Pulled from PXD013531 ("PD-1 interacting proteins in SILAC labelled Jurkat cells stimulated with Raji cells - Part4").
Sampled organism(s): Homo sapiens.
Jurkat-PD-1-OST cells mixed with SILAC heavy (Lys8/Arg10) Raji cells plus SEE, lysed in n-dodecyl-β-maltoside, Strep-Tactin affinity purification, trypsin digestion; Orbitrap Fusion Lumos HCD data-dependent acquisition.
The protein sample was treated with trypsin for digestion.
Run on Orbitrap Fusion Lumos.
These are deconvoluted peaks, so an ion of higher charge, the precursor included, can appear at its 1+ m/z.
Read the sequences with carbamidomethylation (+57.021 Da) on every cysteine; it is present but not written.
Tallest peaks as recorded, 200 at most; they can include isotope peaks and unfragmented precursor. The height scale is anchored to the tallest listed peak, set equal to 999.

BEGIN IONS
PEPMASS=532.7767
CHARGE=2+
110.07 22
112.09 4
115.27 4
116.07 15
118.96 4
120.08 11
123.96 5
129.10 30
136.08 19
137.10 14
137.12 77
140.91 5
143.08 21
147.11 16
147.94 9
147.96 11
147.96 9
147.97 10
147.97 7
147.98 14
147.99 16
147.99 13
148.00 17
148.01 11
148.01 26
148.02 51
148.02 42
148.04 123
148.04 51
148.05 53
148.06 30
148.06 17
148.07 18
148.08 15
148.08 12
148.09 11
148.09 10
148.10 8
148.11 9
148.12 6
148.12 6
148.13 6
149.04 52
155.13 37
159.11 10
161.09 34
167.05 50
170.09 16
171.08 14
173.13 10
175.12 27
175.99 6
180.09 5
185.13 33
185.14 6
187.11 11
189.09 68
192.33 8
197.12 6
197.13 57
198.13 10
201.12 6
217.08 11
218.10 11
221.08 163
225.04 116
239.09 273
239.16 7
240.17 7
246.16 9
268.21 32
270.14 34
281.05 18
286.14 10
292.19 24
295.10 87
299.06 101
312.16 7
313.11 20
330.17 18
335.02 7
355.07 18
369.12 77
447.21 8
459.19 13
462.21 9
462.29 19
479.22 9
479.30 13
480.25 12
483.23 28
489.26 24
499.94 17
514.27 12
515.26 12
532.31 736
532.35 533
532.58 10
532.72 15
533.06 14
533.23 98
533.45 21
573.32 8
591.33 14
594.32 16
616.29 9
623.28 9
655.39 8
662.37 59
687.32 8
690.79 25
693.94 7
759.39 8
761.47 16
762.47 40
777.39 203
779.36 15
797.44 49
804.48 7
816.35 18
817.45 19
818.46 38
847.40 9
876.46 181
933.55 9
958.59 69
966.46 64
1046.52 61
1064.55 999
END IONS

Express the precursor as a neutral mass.
By the relation M = (m/z − 1.00728) × 2, M is 1063.539 Da.

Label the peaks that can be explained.
1064.55 -> precursor; 777.39 -> y7; 876.46 -> y8; 137.12 -> y1-H2O; 189.09 -> b2; 662.37 -> y6; 155.13 -> y1; 270.14 -> b3-H2O; 161.09 -> a2; 292.19 -> y2; 489.26 -> y9^2+; 110.07 -> Imm-H; 462.29 -> y4; 591.33 -> y5; 171.08 -> b2-H2O; 573.32 -> y5-H2O; 759.39 -> y7-H2O

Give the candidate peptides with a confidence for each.
STVDAEAVHK(+8)
Assignment confidence: firm, 99%

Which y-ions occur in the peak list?
y1, y2, y4, y5, y6, y7, y8 and y9.

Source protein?
DNA mismatch repair protein Msh6 (MSH6, P52701), residues 1343 to 1352.

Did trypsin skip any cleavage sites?
None were missed.

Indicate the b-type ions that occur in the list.
b2.